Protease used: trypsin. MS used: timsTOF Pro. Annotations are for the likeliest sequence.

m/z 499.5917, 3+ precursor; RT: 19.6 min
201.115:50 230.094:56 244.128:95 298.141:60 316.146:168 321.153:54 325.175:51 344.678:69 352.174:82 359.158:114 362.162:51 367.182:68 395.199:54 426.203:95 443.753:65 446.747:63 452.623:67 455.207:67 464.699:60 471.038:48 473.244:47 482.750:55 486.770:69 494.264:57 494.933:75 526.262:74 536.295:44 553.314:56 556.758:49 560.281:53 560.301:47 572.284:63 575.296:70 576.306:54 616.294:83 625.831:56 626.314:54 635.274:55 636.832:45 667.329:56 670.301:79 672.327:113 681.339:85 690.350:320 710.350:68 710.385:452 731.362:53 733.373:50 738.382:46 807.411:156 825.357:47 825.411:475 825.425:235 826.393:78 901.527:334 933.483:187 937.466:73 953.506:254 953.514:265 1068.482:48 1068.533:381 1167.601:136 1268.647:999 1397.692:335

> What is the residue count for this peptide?
It has 13 residues.

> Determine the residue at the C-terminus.
R = arginine.

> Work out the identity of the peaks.
710.39 (y6); 825.41 (y7); 953.51 (y8); 1068.53 (y9); 1167.60 (y10); 1268.65 (y11); 1397.69 (y12); 321.15 (y2-NH3); 526.26 (y9-NH3^2); 575.30 (y10-H2O^2); 626.31 (y11-NH3^2); 690.35 (y12-H2O^2); 826.39 (b8-H2O); 244.13 (internal DK); 359.16 (internal DKN(deam))

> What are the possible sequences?
VETVDKN(deam)GTTLYR (prob. 99%)

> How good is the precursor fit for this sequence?
Compared with the calculated m/z (499.5912), the error amounts to +1.0 ppm.

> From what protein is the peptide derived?
Cell division protein FtsN (ftsN, B8GX61), residues 225 to 237.